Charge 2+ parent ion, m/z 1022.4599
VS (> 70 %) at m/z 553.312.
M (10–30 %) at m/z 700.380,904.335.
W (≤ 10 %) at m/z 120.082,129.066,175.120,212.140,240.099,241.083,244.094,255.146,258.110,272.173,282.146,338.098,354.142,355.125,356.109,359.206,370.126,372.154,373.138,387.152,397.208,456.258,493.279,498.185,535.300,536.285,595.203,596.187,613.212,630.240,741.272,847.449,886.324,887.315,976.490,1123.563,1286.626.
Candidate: QEEQDQYFEFFPPSPR
Certainty: high, 99%
Modified residues: none; Elemental formula: C94H126N22O30; Theoretical neutral mass: 2042.9010 Da; Explained intensity: 91%; Source protein: Beta-1,4-glucuronyltransferase 1 (B4GAT1, O43505); Location: 39-54; Neutral mass: 2042.905 Da
Assignments: {"y1 +R": 175.120, "y2 +P": 272.173, "y3 +S": 359.206, "y4 +P": 456.258, "y5 +P": 553.312, "y6 +F": 700.380, "y7 +F": 847.449, "y8 +E": 976.490, "y9 +F": 1123.563, "y10 +Y": 1286.626, "b2 +QE": 258.110, "b3 +E": 387.152, "b5 +QD": 630.240, "y2-NH3": 255.146, "y5-H2O": 535.300, "y5-NH3": 536.285, "b2-H2O": 240.099, "b2-NH3": 241.083, "b3-NH3": 370.126, "b4-NH3": 498.185, "b5-NH3": 613.212, "b6-NH3": 741.272, "b7-NH3": 904.335, "internal QD": 244.094, "internal PPS": 282.146, "internal EQD-H2O": 355.125, "internal QDQ": 372.154, "internal EQD": 373.138, "Imm-F": 120.082}

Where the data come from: This sample is of Homo sapiens origin. Spectra were acquired by HCD fragmentation.